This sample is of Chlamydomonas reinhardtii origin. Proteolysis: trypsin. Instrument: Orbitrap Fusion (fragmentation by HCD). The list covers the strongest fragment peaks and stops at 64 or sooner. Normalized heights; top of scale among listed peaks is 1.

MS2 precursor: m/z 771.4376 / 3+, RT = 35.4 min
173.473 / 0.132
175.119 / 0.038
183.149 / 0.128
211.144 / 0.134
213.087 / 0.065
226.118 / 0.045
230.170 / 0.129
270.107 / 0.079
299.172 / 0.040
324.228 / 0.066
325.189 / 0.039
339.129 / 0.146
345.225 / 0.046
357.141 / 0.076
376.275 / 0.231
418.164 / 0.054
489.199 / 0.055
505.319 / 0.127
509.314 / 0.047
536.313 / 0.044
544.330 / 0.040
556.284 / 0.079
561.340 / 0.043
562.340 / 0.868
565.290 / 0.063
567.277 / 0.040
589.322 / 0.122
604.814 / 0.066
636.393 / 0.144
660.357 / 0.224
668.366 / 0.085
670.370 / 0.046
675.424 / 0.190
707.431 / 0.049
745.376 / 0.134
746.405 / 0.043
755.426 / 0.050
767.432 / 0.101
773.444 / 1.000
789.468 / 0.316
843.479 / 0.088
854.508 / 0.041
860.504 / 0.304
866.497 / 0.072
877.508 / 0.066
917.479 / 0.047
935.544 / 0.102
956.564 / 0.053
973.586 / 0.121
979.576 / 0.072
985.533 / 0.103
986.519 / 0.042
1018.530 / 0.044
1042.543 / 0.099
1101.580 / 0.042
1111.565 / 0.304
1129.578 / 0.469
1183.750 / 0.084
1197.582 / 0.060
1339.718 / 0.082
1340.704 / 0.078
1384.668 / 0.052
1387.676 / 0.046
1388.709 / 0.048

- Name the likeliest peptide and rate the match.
    (tmt)-LMDALPDGSPLLANIGEK(tmt): 99%

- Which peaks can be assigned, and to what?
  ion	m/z
y1	376.28
y2	505.32
y3	562.34
y4	675.42
y5	789.47
y6	860.50
y7	973.59
b3	589.32
b4	660.36
b5	773.44
b7	985.53
b8	1042.54
b9	1129.58
b11	1339.72
y3-H2O	544.33
y6-NH3	843.48
y7-NH3	956.56
b5-H2O	755.43
b9-H2O	1111.57
a9	1101.58
LP-CO internal	183.15
LP internal	211.14
PD internal	213.09
PDG internal	270.11
LAN internal	299.17
PLL internal	324.23
PDGS internal	357.14
PDGSPL internal	567.28
whole tag	230.17

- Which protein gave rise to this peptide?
  Intraflagellar transport protein 121 (CHLRE_11g475000v5, A8JFR3), residues 837 to 854.

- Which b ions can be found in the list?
  b3, b4, b5, b7, b8, b9 and b11.

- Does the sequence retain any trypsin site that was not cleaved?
  Zero missed sites.

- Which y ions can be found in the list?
  y1, y2, y3, y4, y5, y6 and y7.